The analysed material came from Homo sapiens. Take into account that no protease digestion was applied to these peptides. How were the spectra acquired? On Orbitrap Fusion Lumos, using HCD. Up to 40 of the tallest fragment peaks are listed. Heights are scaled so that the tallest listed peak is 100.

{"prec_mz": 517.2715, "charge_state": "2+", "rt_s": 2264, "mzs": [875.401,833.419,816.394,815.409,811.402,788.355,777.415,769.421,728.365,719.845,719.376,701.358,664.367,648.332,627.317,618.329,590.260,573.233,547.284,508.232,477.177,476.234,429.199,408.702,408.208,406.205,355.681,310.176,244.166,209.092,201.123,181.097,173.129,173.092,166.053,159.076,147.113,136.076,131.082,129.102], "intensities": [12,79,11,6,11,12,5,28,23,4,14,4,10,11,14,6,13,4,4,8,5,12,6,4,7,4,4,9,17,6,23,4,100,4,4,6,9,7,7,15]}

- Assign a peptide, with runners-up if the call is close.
  TVNTM(+15.99)NLPK (confidence 0.99)

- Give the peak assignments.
  173.13	a2
833.42	y7
769.42	y7-CH4SO
201.12	b2
244.17	y2
129.10	y1-H2O
719.38	y6
816.39	y7-NH3
147.11	y1
408.21	y7-H2O 2+
618.33	y5
815.41	y7-H2O
477.18	internal NTM(+15.99)N
408.70	y7-NH3 2+